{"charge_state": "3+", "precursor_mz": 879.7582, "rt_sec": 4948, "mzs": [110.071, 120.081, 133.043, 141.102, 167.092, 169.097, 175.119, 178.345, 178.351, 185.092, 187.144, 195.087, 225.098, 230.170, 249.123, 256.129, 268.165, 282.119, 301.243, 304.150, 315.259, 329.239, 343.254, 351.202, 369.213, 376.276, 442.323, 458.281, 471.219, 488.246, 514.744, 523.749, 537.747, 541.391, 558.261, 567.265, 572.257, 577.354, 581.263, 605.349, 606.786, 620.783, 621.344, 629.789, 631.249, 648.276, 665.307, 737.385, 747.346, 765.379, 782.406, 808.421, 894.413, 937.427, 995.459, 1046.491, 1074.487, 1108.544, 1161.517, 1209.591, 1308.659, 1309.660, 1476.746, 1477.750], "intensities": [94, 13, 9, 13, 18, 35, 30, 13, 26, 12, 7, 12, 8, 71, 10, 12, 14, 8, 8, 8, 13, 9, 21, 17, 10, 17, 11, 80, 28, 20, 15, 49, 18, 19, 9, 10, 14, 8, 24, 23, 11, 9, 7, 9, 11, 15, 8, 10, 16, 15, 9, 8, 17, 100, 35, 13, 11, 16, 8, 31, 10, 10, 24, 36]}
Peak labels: [(175.119, "y1 +R"), (488.246, "y4 +PSE"), (648.276, "y5 +C(+57.02)"), (747.346, "y6 +V"), (894.413, "y7 +F"), (995.459, "y8 +T"), (1108.544, "y9 +I"), (1209.591, "y10 +T"), (1308.659, "y11 +V"), (1476.746, "y13 +PA"), (343.254, "b1 +(+229.16)-L"), (458.281, "b2 +D"), (605.349, "b3 +F"), (765.379, "b4 +C(+57.02)"), (937.427, "b6 +DG"), (1074.487, "b7 +H"), (537.747, "b7(2+)"), (1161.517, "b8 +S"), (581.263, "b8(2+)"), (629.789, "b9(2+) +P"), (665.307, "b10(2+) +A"), (471.219, "y4-NH3"), (631.249, "y5-NH3"), (572.257, "b8-H2O(2+)"), (620.783, "b9-H2O(2+)"), (315.259, "a1"), (577.354, "a3"), (737.385, "a4"), (1046.491, "a7"), (141.102, "int PA-CO"), (167.092, "int GH-CO"), (169.097, "int PA"), (185.092, "int SP"), (195.087, "int GH"), (225.098, "int HS"), (249.123, "int TF"), (256.129, "int SPA"), (268.165, "int PAV"), (282.119, "int GHS"), (369.213, "int PAVT"), (110.071, "imm H"), (120.081, "imm F"), (133.043, "imm C(cam)"), (230.170, "cleaved tag"), (1309.660, "y11 13C"), (1477.750, "y13 13C")]
Possible peptides: {"(+229.16)-LDFC(+57.02)DGHSPAVTITFVC(+57.02)PSER": "high"}
Modified residues: a TMT 6/10/11-plex tag on the N-terminus, carbamidomethylation on C4 and carbamidomethylation on C17
Elemental formula: C112[13C]4H178N29[15N]O36S2
Monoisotopic mass: 2636.2566 Da
Bonds covered: 17 of 20
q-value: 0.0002
Source protein: Cation-independent mannose-6-phosphate receptor (IGF2R, P11717)
Position in protein: 272-292
Neutral mass: 2636.253 Da

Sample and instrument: Species listed for the study: Homo sapiens and Mus musculus. Experimental condition: material: patient-derived xenograft tumor; clinical group: ER-positive breast cancer; fraction: 05. The proteins were cleaved with trypsin. The peptide ions were fragmented by HCD; the mass spectrometer was LTQ Orbitrap.